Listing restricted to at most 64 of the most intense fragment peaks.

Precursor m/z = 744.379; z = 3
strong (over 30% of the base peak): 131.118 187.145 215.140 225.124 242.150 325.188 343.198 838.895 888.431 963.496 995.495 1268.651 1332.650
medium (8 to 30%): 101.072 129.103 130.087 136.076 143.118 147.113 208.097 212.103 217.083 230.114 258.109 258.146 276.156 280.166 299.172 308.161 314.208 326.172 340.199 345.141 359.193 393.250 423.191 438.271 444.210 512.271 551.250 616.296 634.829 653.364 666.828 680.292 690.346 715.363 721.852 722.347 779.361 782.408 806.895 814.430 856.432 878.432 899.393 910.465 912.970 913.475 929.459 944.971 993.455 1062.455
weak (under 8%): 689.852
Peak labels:
147.113 → y1
276.156 → y2
423.191 → y3
551.250 → y4
680.292 → y5
779.361 → y6
878.432 → y7
993.455 → y8
1332.650 → y11
666.828 → y11^2
838.895 → y14^2
888.431 → y15^2
944.971 → y16^2
995.495 → y17^2
242.150 → b2
343.198 → b3
129.103 → y1-18
130.087 → y1-17
258.146 → y2-18
359.193 → y3-64
616.296 → y5-64
715.363 → y6-64
814.430 → y7-64
929.459 → y8-64
1268.651 → y11-64
634.829 → y11-64^2
721.852 → y12-18^2
722.347 → y12-17^2
806.895 → y14-64^2
856.432 → y15-64^2
912.970 → y16-64^2
963.496 → y17-64^2
225.124 → b2-17
325.188 → b3-18
326.172 → b3-17
438.271 → b4-18
187.145 → int. TL-28
212.103 → int. PN
215.140 → int. TL
217.083 → int. SE
230.114 → int. QT
258.109 → int. EQ
314.208 → int. TLV
340.199 → int. PNK
345.141 → int. SEQ
444.210 → int. VSEQ
653.364 → int. PNKDVV
101.072 → Imm-Q
913.475 → y16-64^2+i
Candidates, best first: {"LQTLVSEQPNKDVVEQM(+15.99)EK": "99%"}
Modified residues: oxidation on M17
Formula: C94H159N25O35S
Calculated monoisotopic mass: 2230.1151 Da
Backbone bonds with an ion: 13 of 18
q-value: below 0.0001
Protein: Kinectin (KTN1, Q86UP2)
Residues: 717-735
Organism: Homo sapiens
Residues whose order the peaks leave open: L1-Q2, S6-Q8, P9-K11

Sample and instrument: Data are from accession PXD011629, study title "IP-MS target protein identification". The peptides result from digestion with trypsin. Fragmentation = HCD.